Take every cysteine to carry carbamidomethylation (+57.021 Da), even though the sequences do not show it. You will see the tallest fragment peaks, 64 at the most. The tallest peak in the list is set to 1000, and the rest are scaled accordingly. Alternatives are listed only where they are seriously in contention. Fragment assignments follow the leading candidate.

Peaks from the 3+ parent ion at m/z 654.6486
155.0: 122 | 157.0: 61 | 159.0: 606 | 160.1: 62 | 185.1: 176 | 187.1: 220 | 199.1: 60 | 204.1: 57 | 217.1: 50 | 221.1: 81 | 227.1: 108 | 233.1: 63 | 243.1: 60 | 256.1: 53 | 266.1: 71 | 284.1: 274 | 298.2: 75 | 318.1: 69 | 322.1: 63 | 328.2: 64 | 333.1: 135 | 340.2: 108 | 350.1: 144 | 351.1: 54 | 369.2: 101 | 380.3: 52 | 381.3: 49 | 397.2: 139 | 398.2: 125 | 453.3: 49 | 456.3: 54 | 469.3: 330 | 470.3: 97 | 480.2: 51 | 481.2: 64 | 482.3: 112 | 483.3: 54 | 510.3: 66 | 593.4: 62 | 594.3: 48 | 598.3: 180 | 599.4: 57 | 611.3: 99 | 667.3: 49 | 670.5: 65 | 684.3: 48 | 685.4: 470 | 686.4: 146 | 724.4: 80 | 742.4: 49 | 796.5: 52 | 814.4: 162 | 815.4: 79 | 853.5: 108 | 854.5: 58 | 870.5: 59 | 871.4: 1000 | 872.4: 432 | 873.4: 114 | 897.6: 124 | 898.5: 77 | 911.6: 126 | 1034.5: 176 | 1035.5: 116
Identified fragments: 185.1 (y1); 398.2 (y3); 469.3 (y4); 598.3 (y5); 685.4 (y6); 814.4 (y7); 871.4 (y8); 155.0 (b2); 397.2 (b4); 510.3 (b5); 611.3 (b6); 853.5 (y8-H2O); 593.4 (b6-H2O); 256.1 (a3); 369.2 (a4); 482.3 (a5); 284.1 (y2 or b3); 159.0 (imm W); 470.3 (y4 13C); 599.4 (y5 13C); 686.4 (y6 13C); 815.4 (y7 13C); 854.5 (y8-H2O 13C); 872.4 (y8 13C)
Leading candidate: GPELLTM(ox)WFGESEANVR(+10) (moderate); else GPELLTMW(ox)FGESEANVR(+10) (very weak)
Taxon: Homo sapiens

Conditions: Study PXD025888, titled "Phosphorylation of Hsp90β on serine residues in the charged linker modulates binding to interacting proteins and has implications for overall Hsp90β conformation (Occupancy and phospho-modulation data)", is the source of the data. Origin (species): Homo sapiens. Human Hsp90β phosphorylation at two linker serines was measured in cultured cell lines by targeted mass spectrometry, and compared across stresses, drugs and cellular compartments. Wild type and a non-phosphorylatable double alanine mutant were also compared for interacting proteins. Instrument for these spectra: Orbitrap Fusion. The fragment scans are low resolution (about ±0.5 m/z).